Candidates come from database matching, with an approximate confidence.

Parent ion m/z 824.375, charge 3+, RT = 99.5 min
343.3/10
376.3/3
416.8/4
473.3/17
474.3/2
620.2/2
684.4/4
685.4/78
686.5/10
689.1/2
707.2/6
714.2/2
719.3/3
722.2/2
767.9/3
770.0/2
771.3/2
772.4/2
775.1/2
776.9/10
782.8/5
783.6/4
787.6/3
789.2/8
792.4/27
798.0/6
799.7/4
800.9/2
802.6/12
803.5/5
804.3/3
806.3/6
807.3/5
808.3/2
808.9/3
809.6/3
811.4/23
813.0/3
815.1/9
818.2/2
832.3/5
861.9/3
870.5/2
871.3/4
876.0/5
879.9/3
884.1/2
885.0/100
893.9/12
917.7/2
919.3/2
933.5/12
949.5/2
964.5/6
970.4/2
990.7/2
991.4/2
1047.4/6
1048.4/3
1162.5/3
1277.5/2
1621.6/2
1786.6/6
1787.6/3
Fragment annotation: {"y1 +K(tmt)": 376.3, "y2 +P": 473.3, "y4 +PD": 685.4, "y4^2": 343.3, "y5 +F": 832.3, "y5^2": 416.8, "y11^2": 770.0, "b4": 707.2, "b7 +LLN": 1047.4, "b8 +D": 1162.5, "b9 +D": 1277.5, "b10^2 +C(cam)": 719.3, "b11^2 +D": 776.9, "b13 +SF": 1786.6, "b13^2": 893.9, "b11-H2O^2": 767.9, "b12-H2O": 1621.6, "b12-H2O^2": 811.4, "b13-H2O^2": 885.0, "a5": 792.4, "b6 or b14-H2O^2": 933.5, "y2 M+1": 474.3, "y4 M+1": 686.5, "b13 M+1": 1787.6}
First choice: (tmt)-SC(cam)DDLLNDDC(cam)DSFPDPK(tmt)
Posterior probability: 99%
PTMs: a TMT 6/10/11-plex tag on the N-terminus, carbamidomethylation on C2, carbamidomethylation on C10 and a TMT 6/10/11-plex tag on K17
Molecular formula: C97[13C]8H161N23[15N]2O39S2
Monoisotopic mass: 2470.1034 Da
Share of listed intensity explained: 71%
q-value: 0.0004

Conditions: Biological source: Mus musculus. enzyme=trypsin. The method of fragmentation was CID. Expect fragment mass errors of up to 0.5 m/z.